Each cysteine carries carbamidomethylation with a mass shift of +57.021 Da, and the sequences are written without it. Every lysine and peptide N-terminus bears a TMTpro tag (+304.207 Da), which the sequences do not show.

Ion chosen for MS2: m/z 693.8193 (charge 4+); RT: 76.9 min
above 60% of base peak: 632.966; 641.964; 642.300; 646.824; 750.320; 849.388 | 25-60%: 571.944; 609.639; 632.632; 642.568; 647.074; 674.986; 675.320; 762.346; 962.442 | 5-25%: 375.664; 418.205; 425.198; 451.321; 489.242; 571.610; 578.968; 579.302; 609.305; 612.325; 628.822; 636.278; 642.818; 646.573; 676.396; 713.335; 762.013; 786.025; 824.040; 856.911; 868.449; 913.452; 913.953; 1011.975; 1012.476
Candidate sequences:
1. YGAHTHGIDICS[Phospho]NIVNM[Oxidation]ANER (confidence 70%)
2. YGAHT[Phospho]HGIDICSNIVNM[Oxidation]ANER (confidence 15%)
3. none of these (confidence 15%)
The fragments leave the site open.
Protein: Phosphoethanolamine N-methyltransferase (PMT, Q8IDQ9)
Protein's organism: Plasmodium falciparum
Measured neutral mass: 2771.248 Da
Peak identities for the leading candidate: 375.664 = y6^2, 418.205 = y3, 425.198 = y7^2, 489.242 = y4, 628.822 = b9^2, 636.278 = y5, 641.964 = b14^3, 642.300 = b14^3 isotope, 674.986 = b15^3, 675.320 = b15^3 isotope, 750.320 = y6, 762.013 = b17^3, 762.346 = b17^3 isotope, 849.388 = y7, 856.911 = b13-98^2, 913.452 = b14-98^2, 913.953 = b14-98^2 isotope, 962.442 = b14^2, 1011.975 = b15^2, 1012.476 = b15^2 isotope

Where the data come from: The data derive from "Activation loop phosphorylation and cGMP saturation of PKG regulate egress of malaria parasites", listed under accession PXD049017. The biological material was derived from Plasmodium falciparum 3D7. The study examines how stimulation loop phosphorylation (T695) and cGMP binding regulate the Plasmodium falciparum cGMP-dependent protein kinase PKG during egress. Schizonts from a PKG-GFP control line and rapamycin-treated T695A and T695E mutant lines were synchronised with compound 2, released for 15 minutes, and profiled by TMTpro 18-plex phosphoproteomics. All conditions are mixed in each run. The sample: strain: 3D7; material: schizonts; treatment: compound 2 for 2 h then washout for 15 min; extract: phosphopeptides (SMOAC TiO2 and Fe-NTA), high pH reversed-phase fraction; tmt mix: PKG-GFP control, pkg T695A and pkg T695E lines (rapamycin treated), 3 biological x 2 technical replicates; fraction: 4. The proteins underwent trypsin digestion. The mass spectrometer used was Orbitrap Eclipse, with CID as the fragmentation method.